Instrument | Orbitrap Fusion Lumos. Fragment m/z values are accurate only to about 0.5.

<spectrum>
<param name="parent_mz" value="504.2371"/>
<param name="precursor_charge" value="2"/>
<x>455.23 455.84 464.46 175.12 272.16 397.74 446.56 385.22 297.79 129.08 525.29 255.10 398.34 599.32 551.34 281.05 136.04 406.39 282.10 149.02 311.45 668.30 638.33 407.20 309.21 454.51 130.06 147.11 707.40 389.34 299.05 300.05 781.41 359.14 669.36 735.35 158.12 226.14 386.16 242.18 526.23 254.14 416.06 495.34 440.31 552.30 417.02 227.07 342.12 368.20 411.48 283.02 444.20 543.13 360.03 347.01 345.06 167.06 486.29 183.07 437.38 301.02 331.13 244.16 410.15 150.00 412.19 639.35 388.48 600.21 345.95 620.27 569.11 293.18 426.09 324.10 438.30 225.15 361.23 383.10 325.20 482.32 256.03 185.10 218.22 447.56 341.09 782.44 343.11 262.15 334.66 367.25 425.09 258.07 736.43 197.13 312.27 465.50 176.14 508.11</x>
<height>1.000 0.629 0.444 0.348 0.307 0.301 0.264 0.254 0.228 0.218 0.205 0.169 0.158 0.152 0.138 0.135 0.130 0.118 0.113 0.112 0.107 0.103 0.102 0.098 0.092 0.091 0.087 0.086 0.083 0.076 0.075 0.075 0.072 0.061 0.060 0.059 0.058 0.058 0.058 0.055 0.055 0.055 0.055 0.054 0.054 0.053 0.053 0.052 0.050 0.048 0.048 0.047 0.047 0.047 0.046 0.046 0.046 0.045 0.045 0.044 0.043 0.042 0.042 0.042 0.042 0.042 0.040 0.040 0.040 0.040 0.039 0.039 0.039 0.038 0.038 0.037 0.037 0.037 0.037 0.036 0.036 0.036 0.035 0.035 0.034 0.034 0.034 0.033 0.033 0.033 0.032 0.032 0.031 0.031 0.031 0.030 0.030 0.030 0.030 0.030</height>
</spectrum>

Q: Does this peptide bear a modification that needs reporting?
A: Yes. The peptide carries the following: phosphorylation on S5.

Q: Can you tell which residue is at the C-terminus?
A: R (arginine).

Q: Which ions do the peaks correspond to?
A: [(175.12, "y1"), (244.16, "a2"), (254.14, "b2-H2O"), (255.10, "b2-NH3"), (272.16, "b2"), (331.13, "a3"), (341.09, "b3-H2O"), (342.12, "b3-NH3"), (359.14, "b3"), (385.22, "y3"), (386.16, "y3 M+1"), (397.74, "y7-H3PO4^2"), (455.23, "p-H3PO4^2"), (525.29, "b5-H3PO4"), (526.23, "b5-H3PO4 M+1"), (551.34, "y5-H3PO4"), (638.33, "y6-H3PO4"), (639.35, "y6-H3PO4 M+1"), (735.35, "b7-H3PO4")]

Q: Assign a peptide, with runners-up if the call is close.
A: DRSPS(ph)PLR
Posterior probability: 99%

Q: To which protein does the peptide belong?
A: Calcium-regulated heat stable protein 1 (Carhsp1, Q9CR86), residues 29 to 36.